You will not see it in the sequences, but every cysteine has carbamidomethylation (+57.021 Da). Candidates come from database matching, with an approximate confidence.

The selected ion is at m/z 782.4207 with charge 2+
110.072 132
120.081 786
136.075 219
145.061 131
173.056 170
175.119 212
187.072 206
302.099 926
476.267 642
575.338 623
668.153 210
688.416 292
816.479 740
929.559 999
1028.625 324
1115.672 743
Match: DGEFSVLQLVGMLR - 99%
Chemical formula: C69H114N18O21S
Calculated mass: 1562.8127 Da
Precursor mass error: +9.1 ppm
Backbone bonds with an ion: 10 of 13
From protein: Ephrin type-A receptor 2 (Epha2, Q03145)
Location: 709-722
What each peak is: 120.081 = F immonium, 145.061 = a2, 173.056 = b2, 175.119 = y1, 187.072 = internal GE, 302.099 = b3, 476.267 = y4, 575.338 = y5, 688.416 = y6, 816.479 = y7, 929.559 = y8, 1028.625 = y9, 1115.672 = y10

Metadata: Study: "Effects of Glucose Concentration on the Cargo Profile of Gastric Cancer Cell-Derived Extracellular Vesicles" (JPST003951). Derived from Mus musculus. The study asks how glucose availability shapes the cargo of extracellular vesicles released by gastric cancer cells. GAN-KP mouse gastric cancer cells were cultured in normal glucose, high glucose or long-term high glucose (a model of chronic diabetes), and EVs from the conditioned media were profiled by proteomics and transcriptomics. The peptides result from digestion with trypsin. The mass spectrometer was Q Exactive.